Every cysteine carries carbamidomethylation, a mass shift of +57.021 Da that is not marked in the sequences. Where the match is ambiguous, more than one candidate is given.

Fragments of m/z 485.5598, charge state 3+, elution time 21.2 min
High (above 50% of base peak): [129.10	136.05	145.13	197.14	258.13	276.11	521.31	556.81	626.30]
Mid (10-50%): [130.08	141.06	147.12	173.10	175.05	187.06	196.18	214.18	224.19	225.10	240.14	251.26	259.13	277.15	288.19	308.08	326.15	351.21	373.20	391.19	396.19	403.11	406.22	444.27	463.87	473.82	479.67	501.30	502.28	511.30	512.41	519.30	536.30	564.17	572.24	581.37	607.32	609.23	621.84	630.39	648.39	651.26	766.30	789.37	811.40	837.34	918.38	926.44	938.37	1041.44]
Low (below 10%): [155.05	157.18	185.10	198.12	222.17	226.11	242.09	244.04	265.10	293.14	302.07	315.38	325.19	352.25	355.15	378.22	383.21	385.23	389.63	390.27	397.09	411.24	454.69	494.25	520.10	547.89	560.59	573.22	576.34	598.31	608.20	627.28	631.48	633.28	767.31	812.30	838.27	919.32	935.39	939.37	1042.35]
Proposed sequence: QLTADDYEKDEK (near certain)
PTMs: none | Molecular formula: C61H95N15O26 | Explained intensity: 49% | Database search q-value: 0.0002 | Residues whose order the peaks leave open: Q1-L2
Peaks accounted for:
147.12 → y1
276.11 → y2
391.19 → y3
196.18 → y3²⁺
519.30 → y4
648.39 → y5
811.40 → y6
406.22 → y6²⁺
926.44 → y7
463.87 → y7²⁺
1041.44 → y8
521.31 → y8²⁺
556.81 → y9²⁺
607.32 → y10²⁺
242.09 → b2
129.10 → y1-H2O
373.20 → y3-H2O
630.39 → y5-H2O
598.31 → y10-H2O²⁺
224.19 → b2-H2O
326.15 → b3-NH3
396.19 → b4-H2O
511.30 → b5-H2O
581.37 → b10-H2O²⁺
214.18 → a2
501.30 → y4-H2O or a5
479.67 → prec-H2O³⁺
136.05 → Y immonium
520.10 → y4 iso1
631.48 → y5-H2O iso1
812.30 → y6 iso1
1042.35 → y8 iso1

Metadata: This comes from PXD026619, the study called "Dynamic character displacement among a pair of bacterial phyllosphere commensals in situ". Organisms in this study: Rhizobium sp. Leaf68 and Sphingomonas sp. Leaf257. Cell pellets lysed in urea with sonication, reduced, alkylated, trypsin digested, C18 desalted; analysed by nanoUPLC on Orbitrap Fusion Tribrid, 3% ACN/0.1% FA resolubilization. The protease here was trypsin. The peptide ions were fragmented by HCD; the mass spectrometer was Orbitrap Fusion. MS2 resolution: low (0.5 m/z tolerance).